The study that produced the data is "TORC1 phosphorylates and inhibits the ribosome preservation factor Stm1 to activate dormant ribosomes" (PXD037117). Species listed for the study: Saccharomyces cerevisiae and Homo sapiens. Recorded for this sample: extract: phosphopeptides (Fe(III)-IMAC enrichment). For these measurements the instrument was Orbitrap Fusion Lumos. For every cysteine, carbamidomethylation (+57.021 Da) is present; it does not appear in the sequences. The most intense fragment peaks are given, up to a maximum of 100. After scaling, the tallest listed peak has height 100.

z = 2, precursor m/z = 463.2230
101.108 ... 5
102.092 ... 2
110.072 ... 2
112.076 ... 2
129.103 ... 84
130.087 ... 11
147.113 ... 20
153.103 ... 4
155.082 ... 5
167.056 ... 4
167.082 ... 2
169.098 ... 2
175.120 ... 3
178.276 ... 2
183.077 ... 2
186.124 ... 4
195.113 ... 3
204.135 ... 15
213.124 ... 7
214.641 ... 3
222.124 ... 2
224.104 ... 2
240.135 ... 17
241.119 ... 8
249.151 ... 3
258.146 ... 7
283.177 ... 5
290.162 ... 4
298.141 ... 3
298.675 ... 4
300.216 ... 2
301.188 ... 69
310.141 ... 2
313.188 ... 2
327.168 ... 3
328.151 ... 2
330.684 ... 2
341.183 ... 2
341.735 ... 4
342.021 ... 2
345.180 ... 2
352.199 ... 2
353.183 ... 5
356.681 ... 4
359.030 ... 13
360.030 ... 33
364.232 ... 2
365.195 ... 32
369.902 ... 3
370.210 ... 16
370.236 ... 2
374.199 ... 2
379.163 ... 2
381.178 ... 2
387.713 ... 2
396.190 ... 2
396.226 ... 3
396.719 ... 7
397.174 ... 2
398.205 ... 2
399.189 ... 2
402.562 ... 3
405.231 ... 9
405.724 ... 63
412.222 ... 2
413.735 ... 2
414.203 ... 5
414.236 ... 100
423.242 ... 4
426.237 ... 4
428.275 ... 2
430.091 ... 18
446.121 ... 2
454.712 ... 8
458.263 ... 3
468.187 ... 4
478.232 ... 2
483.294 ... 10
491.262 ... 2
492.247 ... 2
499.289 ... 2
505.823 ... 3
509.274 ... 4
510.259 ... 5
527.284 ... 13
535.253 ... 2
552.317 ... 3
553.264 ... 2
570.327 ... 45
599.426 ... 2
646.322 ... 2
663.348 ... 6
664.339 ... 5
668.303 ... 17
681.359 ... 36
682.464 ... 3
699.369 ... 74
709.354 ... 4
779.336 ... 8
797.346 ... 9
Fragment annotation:
147.113  y1
204.135  y2
301.188  y3
468.187  y4
668.303  y6
797.346  y7
258.146  b2
345.180  b3
458.263  b4
779.336  b7
129.103  y1-H2O
130.087  y1-NH3
186.124  y2-H2O
283.177  y3-H2O
370.210  y4-H3PO4
483.294  y5-H3PO4
570.327  y6-H3PO4
699.369  y7-H3PO4
240.135  b2-H2O
241.119  b2-NH3
327.168  b3-H2O
328.151  b3-NH3
527.284  b5-H3PO4
681.359  b7-H3PO4
341.183  b7-H3PO4²⁺
101.108  a1
414.236  p-H3PO4²⁺
454.712  p-NH3²⁺
155.082  int PG
Plausible peptides:
- KESLS(+79.97)PGK 99%
Mods: phosphorylation on S5
Formula: C36H65N10O16P
Error: -0.3 ppm
Cleavages seen: 7 of 7
Observed mass: 924.431 Da